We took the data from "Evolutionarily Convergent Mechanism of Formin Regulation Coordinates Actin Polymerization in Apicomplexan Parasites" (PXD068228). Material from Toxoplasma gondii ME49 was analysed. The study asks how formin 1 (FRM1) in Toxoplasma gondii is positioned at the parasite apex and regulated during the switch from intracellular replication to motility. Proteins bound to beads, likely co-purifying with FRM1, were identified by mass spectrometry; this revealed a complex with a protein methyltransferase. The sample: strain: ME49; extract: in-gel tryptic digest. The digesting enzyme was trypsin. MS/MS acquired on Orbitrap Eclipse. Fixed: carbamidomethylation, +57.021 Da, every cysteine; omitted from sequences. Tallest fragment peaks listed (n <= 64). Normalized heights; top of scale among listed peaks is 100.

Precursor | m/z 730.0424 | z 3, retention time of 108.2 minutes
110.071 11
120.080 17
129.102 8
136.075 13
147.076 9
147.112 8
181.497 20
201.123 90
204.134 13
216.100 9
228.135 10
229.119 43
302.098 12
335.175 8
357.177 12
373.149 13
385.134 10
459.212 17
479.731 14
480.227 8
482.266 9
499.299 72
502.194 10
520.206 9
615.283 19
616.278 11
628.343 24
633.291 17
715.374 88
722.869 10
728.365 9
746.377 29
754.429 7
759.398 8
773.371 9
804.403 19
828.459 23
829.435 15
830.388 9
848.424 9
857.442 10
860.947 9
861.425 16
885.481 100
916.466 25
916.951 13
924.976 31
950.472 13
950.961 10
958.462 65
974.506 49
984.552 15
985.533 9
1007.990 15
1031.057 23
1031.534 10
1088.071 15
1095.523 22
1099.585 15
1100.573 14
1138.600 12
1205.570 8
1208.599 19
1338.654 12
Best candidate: EFNELITELDVGLSEPQVR (0.99)
PTMs: none | Calculated monoisotopic mass: 2187.1059 Da | Intensity explained: 55% | Backbone bonds with an ion: 10 of 18 | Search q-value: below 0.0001 | Protein: Serine/threonine-protein phosphatase (TGME49_251850, S8GAA8) | Order not shown by the fragments: E1-E4, T7-L9, P16-R19
Assignments: [(499.299, "y4"), (628.343, "y5"), (715.374, "y6"), (828.459, "y7"), (885.481, "y8"), (984.552, "y9"), (1099.585, "y10"), (520.206, "b4"), (633.291, "b5"), (746.377, "b6"), (373.149, "b3-H2O"), (502.194, "b4-H2O"), (615.283, "b5-H2O"), (728.365, "b6-H2O"), (830.388, "b7-NH3"), (958.462, "b8-H2O"), (201.123, "int(LS)"), (228.135, "int(QV)"), (229.119, "int(LD)"), (357.177, "int(NEL)"), (459.212, "int(TELD)"), (120.080, "F immonium")]